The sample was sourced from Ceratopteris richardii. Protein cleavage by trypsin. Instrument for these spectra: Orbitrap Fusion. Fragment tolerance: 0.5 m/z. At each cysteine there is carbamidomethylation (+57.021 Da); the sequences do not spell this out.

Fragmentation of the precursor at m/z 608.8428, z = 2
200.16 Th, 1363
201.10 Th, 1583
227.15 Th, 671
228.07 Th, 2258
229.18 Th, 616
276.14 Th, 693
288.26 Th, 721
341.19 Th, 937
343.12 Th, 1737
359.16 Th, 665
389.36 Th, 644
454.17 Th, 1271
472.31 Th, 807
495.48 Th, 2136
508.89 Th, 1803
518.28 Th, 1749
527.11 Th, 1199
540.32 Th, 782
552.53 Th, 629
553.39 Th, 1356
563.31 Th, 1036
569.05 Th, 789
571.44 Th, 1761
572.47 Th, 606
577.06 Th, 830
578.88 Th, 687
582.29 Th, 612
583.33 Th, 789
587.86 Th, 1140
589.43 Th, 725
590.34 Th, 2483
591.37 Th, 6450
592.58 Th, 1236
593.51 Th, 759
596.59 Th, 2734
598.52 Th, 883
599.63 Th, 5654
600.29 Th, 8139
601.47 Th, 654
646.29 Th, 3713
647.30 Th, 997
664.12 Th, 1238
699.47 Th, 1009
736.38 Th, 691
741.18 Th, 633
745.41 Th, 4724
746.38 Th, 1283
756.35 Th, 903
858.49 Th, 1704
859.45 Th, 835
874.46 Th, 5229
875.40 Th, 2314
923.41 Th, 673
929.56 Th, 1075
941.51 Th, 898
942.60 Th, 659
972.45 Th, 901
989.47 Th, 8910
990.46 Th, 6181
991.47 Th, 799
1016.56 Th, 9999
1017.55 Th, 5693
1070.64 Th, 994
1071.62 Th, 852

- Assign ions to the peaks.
  276.14 y2, 389.36 y3, 518.28 y4, 646.29 y5, 745.41 y6, 858.49 y7, 929.56 y8, 1016.56 y9, 508.89 y9++, 201.10 b2, 288.26 b3, 359.16 b4, 472.31 b5, 571.44 b6, 699.47 b7, 941.51 b9, 1070.64 b10, 341.19 b4-H2O, 454.17 b5-H2O, 553.39 b6-H2O, 923.41 b9-H2O, 600.29 parent-H2O++, 572.47 b6 isotope, 647.30 y5 isotope, 746.38 y6 isotope, 859.45 y7 isotope, 942.60 b9 isotope, 1017.55 y9 isotope, 1071.62 b10 isotope

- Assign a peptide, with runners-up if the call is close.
  TVSALVQELEK
Match confidence: 99%